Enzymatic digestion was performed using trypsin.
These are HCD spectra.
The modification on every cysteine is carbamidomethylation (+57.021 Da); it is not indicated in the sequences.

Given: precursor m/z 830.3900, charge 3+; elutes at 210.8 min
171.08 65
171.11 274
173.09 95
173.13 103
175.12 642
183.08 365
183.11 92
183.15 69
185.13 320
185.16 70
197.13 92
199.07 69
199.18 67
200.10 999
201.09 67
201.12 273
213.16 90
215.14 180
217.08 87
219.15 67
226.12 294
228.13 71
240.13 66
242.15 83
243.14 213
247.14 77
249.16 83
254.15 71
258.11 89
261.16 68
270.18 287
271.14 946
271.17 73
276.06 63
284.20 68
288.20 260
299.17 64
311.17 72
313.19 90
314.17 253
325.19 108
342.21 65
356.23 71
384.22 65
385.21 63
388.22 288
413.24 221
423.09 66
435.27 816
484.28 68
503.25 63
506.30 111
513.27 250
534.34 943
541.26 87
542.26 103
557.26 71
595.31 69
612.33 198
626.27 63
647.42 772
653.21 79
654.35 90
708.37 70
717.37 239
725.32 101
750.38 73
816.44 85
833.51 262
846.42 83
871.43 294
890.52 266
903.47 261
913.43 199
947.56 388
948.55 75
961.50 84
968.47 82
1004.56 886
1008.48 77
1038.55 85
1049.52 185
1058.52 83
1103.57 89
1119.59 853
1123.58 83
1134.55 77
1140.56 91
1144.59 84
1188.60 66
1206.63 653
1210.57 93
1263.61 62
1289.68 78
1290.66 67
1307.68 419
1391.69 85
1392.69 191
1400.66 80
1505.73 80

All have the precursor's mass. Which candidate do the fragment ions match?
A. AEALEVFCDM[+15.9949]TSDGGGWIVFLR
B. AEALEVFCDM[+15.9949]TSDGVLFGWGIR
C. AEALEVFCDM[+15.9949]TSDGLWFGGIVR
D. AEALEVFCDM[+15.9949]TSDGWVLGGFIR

A - AEALEVFCDM[+15.9949]TSDGGGWIVFLR.

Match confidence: 98%
Fragment ions: [(175.12, "y1"), (288.20, "y2"), (435.27, "y3"), (534.34, "y4"), (647.42, "y5"), (833.51, "y6"), (890.52, "y7"), (947.56, "y8"), (1004.56, "y9"), (1119.59, "y10"), (1206.63, "y11"), (1307.68, "y12"), (654.35, "y12^2"), (201.09, "b2"), (385.21, "b4"), (1188.60, "y11-H2O"), (1289.68, "y12-H2O"), (1290.66, "y12-NH3"), (1505.73, "y14-CH4SO"), (183.08, "b2-H2O"), (595.31, "b6-H2O"), (173.09, "a2"), (185.13, "int AL"), (185.16, "int IV-CO"), (213.16, "int IV"), (219.15, "int VF-CO"), (247.14, "int VF"), (261.16, "int FL"), (276.06, "int CD"), (314.17, "int EAL"), (413.24, "int ALEV")]